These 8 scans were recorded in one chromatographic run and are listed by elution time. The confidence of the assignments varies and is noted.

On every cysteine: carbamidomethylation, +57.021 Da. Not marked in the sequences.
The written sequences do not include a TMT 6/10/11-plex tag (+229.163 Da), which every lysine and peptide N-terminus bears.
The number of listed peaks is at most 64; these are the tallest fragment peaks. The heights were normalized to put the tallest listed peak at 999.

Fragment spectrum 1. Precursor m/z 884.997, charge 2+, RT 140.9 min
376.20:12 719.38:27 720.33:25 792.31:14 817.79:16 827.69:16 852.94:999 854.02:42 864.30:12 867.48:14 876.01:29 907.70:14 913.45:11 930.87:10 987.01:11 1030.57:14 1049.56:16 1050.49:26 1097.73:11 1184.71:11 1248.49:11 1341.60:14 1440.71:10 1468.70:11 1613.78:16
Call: AGYSALM(+15.99)LAALTSVR (weak, 60%); alternatively AETGMAYRNLGK (very weak, 10%); alternatively other (very weak, 30%)
Labelled peaks (best match):
376.20 12 unknown
719.38 27 unknown
720.33 25 unknown
792.31 14 unknown
817.79 16 unknown
827.69 16 unknown
852.94 999 unknown
854.02 42 unknown
864.30 12 unknown
867.48 14 unknown
876.01 29 precursor-H2O^2+
907.70 14 unknown
913.45 11 unknown
930.87 10 unknown
987.01 11 unknown
1030.57 14 unknown
1049.56 16 unknown
1050.49 26 unknown
1097.73 11 unknown
1184.71 11 unknown
1248.49 11 unknown
1341.60 14 unknown
1440.71 10 unknown
1468.70 11 unknown
1613.78 16 unknown

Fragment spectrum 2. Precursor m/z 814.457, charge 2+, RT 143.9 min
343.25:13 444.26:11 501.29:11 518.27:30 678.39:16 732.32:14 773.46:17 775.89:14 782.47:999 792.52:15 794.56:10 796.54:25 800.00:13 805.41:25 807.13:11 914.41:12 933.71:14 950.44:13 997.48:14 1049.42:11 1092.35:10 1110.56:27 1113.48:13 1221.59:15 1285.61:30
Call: LTAYAM(+15.99)TIPFVR (strong, 90%)
Labelled peaks:
343.25 13 b1
444.26 11 b2
501.29 11 unknown
518.27 30 y4
678.39 16 b4
732.32 14 unknown
773.46 17 unknown
775.89 14 unknown
782.47 999 unknown
792.52 15 unknown
794.56 10 unknown
796.54 25 unknown
800.00 13 unknown
805.41 25 precursor-H2O^2+
807.13 11 unknown
914.41 12 unknown
933.71 14 unknown
950.44 13 unknown
997.48 14 b7
1049.42 11 unknown
1092.35 10 unknown
1110.56 27 b8
1113.48 13 unknown
1221.59 15 unknown
1285.61 30 y11

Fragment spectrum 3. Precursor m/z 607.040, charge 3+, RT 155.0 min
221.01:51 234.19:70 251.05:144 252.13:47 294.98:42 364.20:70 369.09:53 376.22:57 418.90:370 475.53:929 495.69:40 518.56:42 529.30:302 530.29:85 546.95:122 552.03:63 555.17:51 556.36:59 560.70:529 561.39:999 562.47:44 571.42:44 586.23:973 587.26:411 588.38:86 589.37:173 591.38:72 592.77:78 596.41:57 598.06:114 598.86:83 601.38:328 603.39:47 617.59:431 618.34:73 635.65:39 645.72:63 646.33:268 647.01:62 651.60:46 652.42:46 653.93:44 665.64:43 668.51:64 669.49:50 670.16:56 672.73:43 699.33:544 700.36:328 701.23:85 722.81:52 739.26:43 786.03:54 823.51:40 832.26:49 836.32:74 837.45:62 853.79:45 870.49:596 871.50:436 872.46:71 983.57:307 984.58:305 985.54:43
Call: IVLLSDIHLGPTVGR (very strong, 98%)
Labelled peaks:
221.01 51 unknown
234.19 70 unknown
251.05 144 unknown
252.13 47 unknown
294.98 42 unknown
364.20 70 unknown
369.09 53 unknown
376.22 57 unknown
418.90 370 y8^2+
475.53 929 y9^2+
495.69 40 unknown
518.56 42 unknown
529.30 302 y5
530.29 85 y5 M+1
546.95 122 unknown
552.03 63 unknown
555.17 51 unknown
556.36 59 unknown
560.70 529 b8^2+
561.39 999 unknown
562.47 44 unknown
571.42 44 unknown
586.23 973 y6
587.26 411 y6 M+1
588.38 86 unknown
589.37 173 unknown
591.38 72 unknown
592.77 78 unknown
596.41 57 unknown
598.06 114 unknown
598.86 83 unknown
601.38 328 precursor-H2O^3+
603.39 47 unknown
617.59 431 b9^2+
618.34 73 unknown
635.65 39 unknown
645.72 63 unknown
646.33 268 b10^2+
647.01 62 unknown
651.60 46 unknown
652.42 46 unknown
653.93 44 unknown
665.64 43 unknown
668.51 64 b4
669.49 50 unknown
670.16 56 unknown
672.73 43 unknown
699.33 544 y7
700.36 328 unknown
701.23 85 unknown
722.81 52 unknown
739.26 43 unknown
786.03 54 unknown
823.51 40 unknown
832.26 49 unknown
836.32 74 unknown
837.45 62 unknown
853.79 45 unknown
870.49 596 b6
871.50 436 unknown
872.46 71 unknown
983.57 307 b7
984.58 305 unknown
985.54 43 unknown

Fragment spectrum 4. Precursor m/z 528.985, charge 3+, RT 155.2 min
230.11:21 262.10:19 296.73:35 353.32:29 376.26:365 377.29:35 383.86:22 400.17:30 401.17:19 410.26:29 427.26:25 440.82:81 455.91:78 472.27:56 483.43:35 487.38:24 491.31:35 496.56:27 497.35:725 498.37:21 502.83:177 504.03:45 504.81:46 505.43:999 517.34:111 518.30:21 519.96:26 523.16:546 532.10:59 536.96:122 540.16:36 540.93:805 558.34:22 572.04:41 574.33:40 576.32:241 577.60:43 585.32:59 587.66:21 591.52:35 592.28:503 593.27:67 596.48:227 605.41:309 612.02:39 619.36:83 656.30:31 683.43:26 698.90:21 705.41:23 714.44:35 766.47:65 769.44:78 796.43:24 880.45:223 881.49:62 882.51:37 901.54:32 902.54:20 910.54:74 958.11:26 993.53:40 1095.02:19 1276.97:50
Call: YLLFNLSEK (very strong, 99%)
Labelled peaks:
230.11 21 unknown
262.10 19 unknown
296.73 35 y3^2+
353.32 29 y4^2+
376.26 365 y1
377.29 35 y1 M+1
383.86 22 b4^2+
400.17 30 unknown
401.17 19 unknown
410.26 29 y5^2+
427.26 25 unknown
440.82 81 b5^2+
455.91 78 unknown
472.27 56 unknown
483.43 35 unknown
487.38 24 y2-H2O
491.31 35 unknown
496.56 27 unknown
497.35 725 b6^2+
498.37 21 unknown
502.83 177 unknown
504.03 45 unknown
504.81 46 unknown
505.43 999 y2
517.34 111 unknown
518.30 21 unknown
519.96 26 unknown
523.16 546 precursor-H2O^3+
532.10 59 unknown
536.96 122 unknown
540.16 36 unknown
540.93 805 b7^2+
558.34 22 unknown
572.04 41 unknown
574.33 40 y3-H2O
576.32 241 unknown
577.60 43 unknown
585.32 59 unknown
587.66 21 unknown
591.52 35 unknown
592.28 503 y3
593.27 67 y3 M+1
596.48 227 b8-H2O^2+
605.41 309 b8^2+
612.02 39 unknown
619.36 83 b3
656.30 31 unknown
683.43 26 unknown
698.90 21 unknown
705.41 23 y4
714.44 35 unknown
766.47 65 b4
769.44 78 unknown
796.43 24 unknown
880.45 223 b5
881.49 62 b5 M+1
882.51 37 unknown
901.54 32 unknown
902.54 20 unknown
910.54 74 unknown
958.11 26 unknown
993.53 40 b6
1095.02 19 unknown
1276.97 50 unknown

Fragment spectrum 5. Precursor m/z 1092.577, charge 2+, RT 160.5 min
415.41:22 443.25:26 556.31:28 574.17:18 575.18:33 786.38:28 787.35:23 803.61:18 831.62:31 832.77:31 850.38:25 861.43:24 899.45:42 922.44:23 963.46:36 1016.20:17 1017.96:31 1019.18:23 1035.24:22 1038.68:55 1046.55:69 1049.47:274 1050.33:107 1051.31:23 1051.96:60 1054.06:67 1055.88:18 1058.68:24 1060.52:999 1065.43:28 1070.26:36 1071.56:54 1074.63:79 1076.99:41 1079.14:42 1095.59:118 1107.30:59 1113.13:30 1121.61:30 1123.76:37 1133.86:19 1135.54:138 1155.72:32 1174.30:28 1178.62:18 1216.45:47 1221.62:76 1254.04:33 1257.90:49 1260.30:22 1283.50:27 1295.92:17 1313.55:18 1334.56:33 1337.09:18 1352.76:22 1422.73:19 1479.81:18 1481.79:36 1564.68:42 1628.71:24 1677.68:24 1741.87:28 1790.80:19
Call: NVIM(+15.99)FLGDGMGVSTVTAAR (strong, 90%)
Labelled peaks:
415.41 22 a2
443.25 26 b2
556.31 28 b3
574.17 18 unknown
575.18 33 unknown
786.38 28 y8-H2O
787.35 23 unknown
803.61 18 unknown
831.62 31 unknown
832.77 31 unknown
850.38 25 b5
861.43 24 y9
899.45 42 unknown
922.44 23 unknown
963.46 36 b6
1016.20 17 unknown
1017.96 31 unknown
1019.18 23 unknown
1035.24 22 unknown
1038.68 55 unknown
1046.55 69 unknown
1049.47 274 y11
1050.33 107 y11 M+1
1051.31 23 unknown
1051.96 60 unknown
1054.06 67 unknown
1055.88 18 unknown
1058.68 24 unknown
1060.52 999 unknown
1065.43 28 unknown
1070.26 36 unknown
1071.56 54 unknown
1074.63 79 unknown
1076.99 41 unknown
1079.14 42 unknown
1095.59 118 unknown
1107.30 59 unknown
1113.13 30 unknown
1121.61 30 unknown
1123.76 37 unknown
1133.86 19 unknown
1135.54 138 b8
1155.72 32 unknown
1174.30 28 unknown
1178.62 18 unknown
1216.45 47 unknown
1221.62 76 y13
1254.04 33 unknown
1257.90 49 unknown
1260.30 22 unknown
1283.50 27 unknown
1295.92 17 unknown
1313.55 18 unknown
1334.56 33 y14
1337.09 18 unknown
1352.76 22 unknown
1422.73 19 unknown
1479.81 18 b12
1481.79 36 y15
1564.68 42 unknown
1628.71 24 y16
1677.68 24 unknown
1741.87 28 y17
1790.80 19 unknown

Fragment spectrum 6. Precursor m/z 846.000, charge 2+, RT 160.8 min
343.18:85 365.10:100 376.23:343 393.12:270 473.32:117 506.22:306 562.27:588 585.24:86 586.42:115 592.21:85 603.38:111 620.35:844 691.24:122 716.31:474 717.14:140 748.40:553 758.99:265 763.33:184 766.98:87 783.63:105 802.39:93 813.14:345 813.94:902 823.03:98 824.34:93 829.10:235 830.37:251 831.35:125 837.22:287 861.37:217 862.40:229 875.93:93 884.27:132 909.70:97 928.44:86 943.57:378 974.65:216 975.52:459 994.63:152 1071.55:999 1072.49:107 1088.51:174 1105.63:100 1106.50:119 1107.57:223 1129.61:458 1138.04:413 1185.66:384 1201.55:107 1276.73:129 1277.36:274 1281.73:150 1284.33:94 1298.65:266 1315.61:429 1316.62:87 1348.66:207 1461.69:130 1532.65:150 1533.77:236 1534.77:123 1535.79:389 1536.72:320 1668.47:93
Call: YLNPLLGEWK (very strong, 99%)
Labelled peaks:
343.18 85 unknown
365.10 100 a1
376.23 343 y1
393.12 270 b1
473.32 117 unknown
506.22 306 b2
562.27 588 y2
585.24 86 unknown
586.42 115 unknown
592.21 85 a3
603.38 111 b3-NH3
620.35 844 b3
691.24 122 y3
716.31 474 unknown
717.14 140 unknown
748.40 553 y4
758.99 265 unknown
763.33 184 unknown
766.98 87 unknown
783.63 105 unknown
802.39 93 a5
813.14 345 unknown
813.94 902 unknown
823.03 98 unknown
824.34 93 unknown
829.10 235 unknown
830.37 251 b5
831.35 125 b5 M+1
837.22 287 precursor-H2O^2+
861.37 217 y5
862.40 229 unknown
875.93 93 unknown
884.27 132 unknown
909.70 97 unknown
928.44 86 unknown
943.57 378 b6
974.65 216 y6
975.52 459 unknown
994.63 152 unknown
1071.55 999 y7
1072.49 107 y7 M+1
1088.51 174 unknown
1105.63 100 unknown
1106.50 119 unknown
1107.57 223 unknown
1129.61 458 b8
1138.04 413 unknown
1185.66 384 y8
1201.55 107 unknown
1276.73 129 unknown
1277.36 274 unknown
1281.73 150 unknown
1284.33 94 unknown
1298.65 266 y9
1315.61 429 b9
1316.62 87 b9 M+1
1348.66 207 unknown
1461.69 130 unknown
1532.65 150 unknown
1533.77 236 unknown
1534.77 123 unknown
1535.79 389 unknown
1536.72 320 unknown
1668.47 93 unknown

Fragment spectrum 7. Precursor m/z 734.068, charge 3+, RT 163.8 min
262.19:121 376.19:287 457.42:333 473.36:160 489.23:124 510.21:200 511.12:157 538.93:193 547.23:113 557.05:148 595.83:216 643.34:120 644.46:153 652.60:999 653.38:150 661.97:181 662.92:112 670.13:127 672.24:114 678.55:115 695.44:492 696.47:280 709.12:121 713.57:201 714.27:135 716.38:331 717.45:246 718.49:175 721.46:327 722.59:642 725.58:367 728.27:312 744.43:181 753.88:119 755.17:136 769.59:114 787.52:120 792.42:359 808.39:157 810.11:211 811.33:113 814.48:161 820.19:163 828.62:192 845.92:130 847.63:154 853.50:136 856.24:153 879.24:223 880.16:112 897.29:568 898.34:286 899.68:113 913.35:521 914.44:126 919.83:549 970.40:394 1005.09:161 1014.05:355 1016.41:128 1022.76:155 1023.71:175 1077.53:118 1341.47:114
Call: ILASSLVYNISDGQFTSR (strong, 90%)
Labelled peaks:
262.19 121 y2
376.19 287 unknown
457.42 333 b7^2+
473.36 160 unknown
489.23 124 unknown
510.21 200 y4
511.12 157 unknown
538.93 193 unknown
547.23 113 unknown
557.05 148 unknown
595.83 216 b9^2+
643.34 120 b10-H2O^2+
644.46 153 y11^2+
652.60 999 b10^2+
653.38 150 unknown
661.97 181 unknown
662.92 112 unknown
670.13 127 unknown
672.24 114 unknown
678.55 115 unknown
695.44 492 y6
696.47 280 y6 M+1
709.12 121 unknown
713.57 201 unknown
714.27 135 unknown
716.38 331 unknown
717.45 246 unknown
718.49 175 unknown
721.46 327 unknown
722.59 642 unknown
725.58 367 unknown
728.27 312 precursor-H2O^3+
744.43 181 b12-H2O^2+
753.88 119 unknown
755.17 136 unknown
769.59 114 unknown
787.52 120 unknown
792.42 359 unknown
808.39 157 unknown
810.11 211 y7
811.33 113 unknown
814.48 161 b6
820.19 163 unknown
828.62 192 unknown
845.92 130 b14^2+
847.63 154 unknown
853.50 136 unknown
856.24 153 unknown
879.24 223 y8-H2O
880.16 112 y8-H2O M+1
897.29 568 y8
898.34 286 y8 M+1
899.68 113 unknown
913.35 521 b7
914.44 126 b7 M+1
919.83 549 b15^2+
970.40 394 b16^2+
1005.09 161 unknown
1014.05 355 unknown
1016.41 128 unknown
1022.76 155 unknown
1023.71 175 unknown
1077.53 118 unknown
1341.47 114 unknown

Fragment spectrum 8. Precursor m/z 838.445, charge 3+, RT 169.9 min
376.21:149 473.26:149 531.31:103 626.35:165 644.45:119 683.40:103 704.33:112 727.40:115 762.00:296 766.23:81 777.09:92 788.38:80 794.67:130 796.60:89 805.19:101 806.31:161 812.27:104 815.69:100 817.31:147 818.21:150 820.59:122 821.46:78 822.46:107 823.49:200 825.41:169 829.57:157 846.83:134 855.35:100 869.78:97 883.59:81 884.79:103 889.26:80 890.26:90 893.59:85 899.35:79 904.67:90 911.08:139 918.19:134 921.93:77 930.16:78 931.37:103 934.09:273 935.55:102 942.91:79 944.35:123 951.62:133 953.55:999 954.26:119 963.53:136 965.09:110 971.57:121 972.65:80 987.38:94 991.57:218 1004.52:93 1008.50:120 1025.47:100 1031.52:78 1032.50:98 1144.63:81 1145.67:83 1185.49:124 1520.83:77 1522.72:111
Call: ELFASLTPWACGSHTPLLAGR (strong, 90%)
Labelled peaks:
376.21 149 unknown
473.26 149 unknown
531.31 103 unknown
626.35 165 y6
644.45 119 unknown
683.40 103 unknown
704.33 112 unknown
727.40 115 y7
762.00 296 y14^2+
766.23 81 unknown
777.09 92 unknown
788.38 80 unknown
794.67 130 unknown
796.60 89 unknown
805.19 101 unknown
806.31 161 unknown
812.27 104 y15^2+
815.69 100 unknown
817.31 147 unknown
818.21 150 unknown
820.59 122 unknown
821.46 78 unknown
822.46 107 unknown
823.49 200 unknown
825.41 169 b13^2+
829.57 157 unknown
846.83 134 unknown
855.35 100 unknown
869.78 97 unknown
883.59 81 unknown
884.79 103 unknown
889.26 80 unknown
890.26 90 unknown
893.59 85 unknown
899.35 79 unknown
904.67 90 unknown
911.08 139 unknown
918.19 134 unknown
921.93 77 unknown
930.16 78 unknown
931.37 103 unknown
934.09 273 unknown
935.55 102 b15-H2O^2+
942.91 79 unknown
944.35 123 b15^2+
951.62 133 y9
953.55 999 unknown
954.26 119 unknown
963.53 136 a7
965.09 110 unknown
971.57 121 unknown
972.65 80 unknown
987.38 94 unknown
991.57 218 b7
1004.52 93 unknown
1008.50 120 y10
1025.47 100 unknown
1031.52 78 unknown
1032.50 98 unknown
1144.63 81 unknown
1145.67 83 unknown
1185.49 124 unknown
1520.83 77 unknown
1522.72 111 y14

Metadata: Biological source: Homo sapiens. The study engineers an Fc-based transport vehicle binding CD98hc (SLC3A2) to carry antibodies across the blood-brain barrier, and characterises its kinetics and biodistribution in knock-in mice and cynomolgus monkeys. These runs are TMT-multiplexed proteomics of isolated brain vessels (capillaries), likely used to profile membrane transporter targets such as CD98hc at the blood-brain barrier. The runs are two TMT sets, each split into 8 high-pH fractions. The digestion used trypsin. The fragmentation method was CID, and the measurements were made on Orbitrap Fusion. Fragment masses are of low resolution, good to about 0.5 m/z.